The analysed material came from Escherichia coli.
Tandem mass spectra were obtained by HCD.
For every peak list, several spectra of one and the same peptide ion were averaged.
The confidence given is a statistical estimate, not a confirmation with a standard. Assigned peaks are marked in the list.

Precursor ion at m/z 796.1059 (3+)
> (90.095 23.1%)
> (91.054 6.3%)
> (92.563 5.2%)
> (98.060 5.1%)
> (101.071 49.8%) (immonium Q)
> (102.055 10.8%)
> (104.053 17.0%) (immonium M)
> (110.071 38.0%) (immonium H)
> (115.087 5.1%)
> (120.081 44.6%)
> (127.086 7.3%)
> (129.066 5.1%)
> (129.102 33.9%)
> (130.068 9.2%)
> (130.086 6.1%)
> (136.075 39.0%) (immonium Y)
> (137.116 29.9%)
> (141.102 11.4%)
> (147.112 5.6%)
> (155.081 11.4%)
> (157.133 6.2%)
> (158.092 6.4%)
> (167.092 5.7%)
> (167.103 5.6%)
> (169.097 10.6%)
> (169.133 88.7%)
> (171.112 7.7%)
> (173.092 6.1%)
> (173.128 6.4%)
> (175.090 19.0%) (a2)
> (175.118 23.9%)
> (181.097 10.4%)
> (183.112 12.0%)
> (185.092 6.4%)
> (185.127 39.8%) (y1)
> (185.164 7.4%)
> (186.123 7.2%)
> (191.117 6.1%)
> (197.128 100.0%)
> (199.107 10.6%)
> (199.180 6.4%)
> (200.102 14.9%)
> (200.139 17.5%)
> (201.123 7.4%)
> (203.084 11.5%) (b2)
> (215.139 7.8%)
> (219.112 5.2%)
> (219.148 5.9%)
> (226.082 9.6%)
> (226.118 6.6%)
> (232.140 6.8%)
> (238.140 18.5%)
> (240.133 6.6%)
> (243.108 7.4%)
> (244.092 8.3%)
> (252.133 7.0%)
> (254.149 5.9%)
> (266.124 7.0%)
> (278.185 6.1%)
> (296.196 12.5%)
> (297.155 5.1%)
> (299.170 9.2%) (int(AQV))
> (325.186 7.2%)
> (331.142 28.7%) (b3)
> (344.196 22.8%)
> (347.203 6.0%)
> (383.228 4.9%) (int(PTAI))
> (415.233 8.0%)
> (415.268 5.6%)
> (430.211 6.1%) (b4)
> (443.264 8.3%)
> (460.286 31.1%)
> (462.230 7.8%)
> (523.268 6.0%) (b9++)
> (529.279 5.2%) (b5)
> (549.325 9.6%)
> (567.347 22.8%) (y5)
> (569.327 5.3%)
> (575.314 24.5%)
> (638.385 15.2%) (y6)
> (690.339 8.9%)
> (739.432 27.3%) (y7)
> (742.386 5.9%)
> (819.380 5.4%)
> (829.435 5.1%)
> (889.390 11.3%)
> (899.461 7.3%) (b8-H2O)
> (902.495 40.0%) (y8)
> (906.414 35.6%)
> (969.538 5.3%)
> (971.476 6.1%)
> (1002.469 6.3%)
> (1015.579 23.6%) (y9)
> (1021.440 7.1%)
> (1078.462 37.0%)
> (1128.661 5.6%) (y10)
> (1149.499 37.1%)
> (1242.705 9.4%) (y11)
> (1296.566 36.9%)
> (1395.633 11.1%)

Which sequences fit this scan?
MAQVVDK[Label:13C(6)15N(2)]HQVNILYTAPTAIR[Label:13C(6)15N(4)] (99%)

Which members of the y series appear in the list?
y1, y5, y6, y7, y8, y9, y10 and y11.

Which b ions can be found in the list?
b2, b3, b4, b5 and b9.